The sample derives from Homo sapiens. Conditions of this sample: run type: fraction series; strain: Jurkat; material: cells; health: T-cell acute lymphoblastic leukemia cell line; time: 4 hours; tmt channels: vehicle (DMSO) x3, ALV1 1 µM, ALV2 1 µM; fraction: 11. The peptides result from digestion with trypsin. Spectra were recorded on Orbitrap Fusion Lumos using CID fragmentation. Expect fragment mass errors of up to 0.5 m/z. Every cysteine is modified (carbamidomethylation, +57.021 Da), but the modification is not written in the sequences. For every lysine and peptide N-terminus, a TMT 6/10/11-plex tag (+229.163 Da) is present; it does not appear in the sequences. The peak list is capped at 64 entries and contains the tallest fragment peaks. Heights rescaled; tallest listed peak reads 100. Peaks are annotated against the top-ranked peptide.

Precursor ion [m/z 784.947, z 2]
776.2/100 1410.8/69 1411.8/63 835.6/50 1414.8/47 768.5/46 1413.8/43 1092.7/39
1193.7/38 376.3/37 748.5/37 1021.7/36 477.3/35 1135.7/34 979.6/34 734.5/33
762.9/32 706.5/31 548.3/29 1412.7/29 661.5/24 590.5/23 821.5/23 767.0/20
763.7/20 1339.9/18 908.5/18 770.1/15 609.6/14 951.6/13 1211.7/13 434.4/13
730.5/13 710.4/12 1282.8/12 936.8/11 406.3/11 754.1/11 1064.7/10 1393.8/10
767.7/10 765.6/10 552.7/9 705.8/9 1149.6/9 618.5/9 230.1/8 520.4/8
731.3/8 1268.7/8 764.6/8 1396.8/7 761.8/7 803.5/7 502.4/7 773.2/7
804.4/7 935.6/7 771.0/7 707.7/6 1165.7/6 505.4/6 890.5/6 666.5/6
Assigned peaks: 376.3: y1, 406.3: a2, 434.4: b2, 477.3: y2, 502.4: y7-H2O(2+), 520.4: a3, 548.3: b3, 590.5: y3, 661.5: y4, 706.5: a4, 730.5: y5-H2O, 734.5: b4, 748.5: y5, 776.2: p-H2O(2+), 803.5: b5-H2O, 821.5: b5, 835.6: y6, 890.5: b6-H2O, 908.5: b6, 951.6: a7, 979.6: b7, 1021.7: y7, 1092.7: b8, 1135.7: y8, 1165.7: a9, 1193.7: b9, 1282.8: y9
Proposed peptides:
1. GFNWSSALTK (0.99)
Modifications: only the fixed ones | Formula: C67[13C]8H115N15[15N]2O19 | Calculated monoisotopic mass: 1567.8764 Da | Species: Homo sapiens | Residues whose order the peaks leave open: none